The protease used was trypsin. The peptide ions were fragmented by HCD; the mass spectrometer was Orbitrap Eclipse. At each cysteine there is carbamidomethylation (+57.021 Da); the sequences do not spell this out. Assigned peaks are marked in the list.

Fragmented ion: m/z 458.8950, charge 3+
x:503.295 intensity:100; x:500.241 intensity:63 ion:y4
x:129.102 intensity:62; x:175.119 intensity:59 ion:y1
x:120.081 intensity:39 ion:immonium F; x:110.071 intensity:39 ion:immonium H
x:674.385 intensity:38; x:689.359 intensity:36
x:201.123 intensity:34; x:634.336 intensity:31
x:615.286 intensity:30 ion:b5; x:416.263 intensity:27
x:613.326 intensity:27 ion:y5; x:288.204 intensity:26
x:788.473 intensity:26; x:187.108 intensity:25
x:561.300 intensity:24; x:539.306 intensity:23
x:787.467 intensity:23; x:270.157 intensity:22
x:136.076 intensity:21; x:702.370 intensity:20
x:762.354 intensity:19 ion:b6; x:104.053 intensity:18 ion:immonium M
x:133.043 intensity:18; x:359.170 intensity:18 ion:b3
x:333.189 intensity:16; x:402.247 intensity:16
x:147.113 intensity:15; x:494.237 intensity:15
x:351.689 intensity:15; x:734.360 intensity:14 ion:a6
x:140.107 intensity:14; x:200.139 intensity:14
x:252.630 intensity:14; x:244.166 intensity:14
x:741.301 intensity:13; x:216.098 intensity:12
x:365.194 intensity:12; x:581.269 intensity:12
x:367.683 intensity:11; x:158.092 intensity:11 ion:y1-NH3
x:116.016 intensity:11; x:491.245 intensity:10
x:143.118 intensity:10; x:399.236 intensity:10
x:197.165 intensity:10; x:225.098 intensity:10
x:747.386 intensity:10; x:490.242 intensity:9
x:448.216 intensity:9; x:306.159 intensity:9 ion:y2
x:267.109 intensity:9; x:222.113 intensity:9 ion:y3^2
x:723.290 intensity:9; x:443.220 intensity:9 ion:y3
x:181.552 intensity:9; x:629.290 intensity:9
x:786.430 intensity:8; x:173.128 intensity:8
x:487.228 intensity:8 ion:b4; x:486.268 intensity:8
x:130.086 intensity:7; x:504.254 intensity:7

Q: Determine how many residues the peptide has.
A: A total of 11 residues.

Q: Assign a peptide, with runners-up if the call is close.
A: SDRQQFLGHMR
Confidence: 0.99
Also possible: none close
Probable second peptide in the scan: KLILDSAR (2+, m/z 458.28): y3 333.189, y4 448.216, y5 561.300, y6 674.385, y7 787.467